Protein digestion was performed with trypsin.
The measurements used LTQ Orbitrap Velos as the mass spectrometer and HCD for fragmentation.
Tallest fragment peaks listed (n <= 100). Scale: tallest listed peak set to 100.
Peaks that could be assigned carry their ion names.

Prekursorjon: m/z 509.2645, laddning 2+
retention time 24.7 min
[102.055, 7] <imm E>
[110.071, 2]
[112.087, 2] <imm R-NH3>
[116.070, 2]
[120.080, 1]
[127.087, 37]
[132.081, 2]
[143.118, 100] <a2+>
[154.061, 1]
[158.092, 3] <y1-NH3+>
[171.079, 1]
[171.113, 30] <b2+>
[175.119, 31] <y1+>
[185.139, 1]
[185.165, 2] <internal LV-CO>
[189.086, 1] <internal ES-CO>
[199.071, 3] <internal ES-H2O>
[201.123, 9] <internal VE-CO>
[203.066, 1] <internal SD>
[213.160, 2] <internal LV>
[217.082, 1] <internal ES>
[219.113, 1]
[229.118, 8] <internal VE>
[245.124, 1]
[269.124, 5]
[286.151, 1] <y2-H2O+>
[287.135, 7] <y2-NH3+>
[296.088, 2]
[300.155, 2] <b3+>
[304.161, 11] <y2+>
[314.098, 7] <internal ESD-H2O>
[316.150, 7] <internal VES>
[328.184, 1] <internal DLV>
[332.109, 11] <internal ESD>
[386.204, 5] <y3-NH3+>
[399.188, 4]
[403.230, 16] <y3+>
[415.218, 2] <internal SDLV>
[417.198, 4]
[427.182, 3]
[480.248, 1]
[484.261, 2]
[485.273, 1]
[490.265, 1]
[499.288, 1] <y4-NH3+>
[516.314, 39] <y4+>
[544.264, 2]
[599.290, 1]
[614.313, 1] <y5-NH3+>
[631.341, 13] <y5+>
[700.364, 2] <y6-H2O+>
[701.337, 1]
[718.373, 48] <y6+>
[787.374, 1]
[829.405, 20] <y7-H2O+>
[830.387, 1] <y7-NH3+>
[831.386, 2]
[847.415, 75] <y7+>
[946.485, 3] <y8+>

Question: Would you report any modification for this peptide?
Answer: No, none.

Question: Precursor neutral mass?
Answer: The value is 1016.514 Da, the product of (m/z − 1.00728) and 2.

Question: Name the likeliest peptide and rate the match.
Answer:
1) AVESDLVER	very strong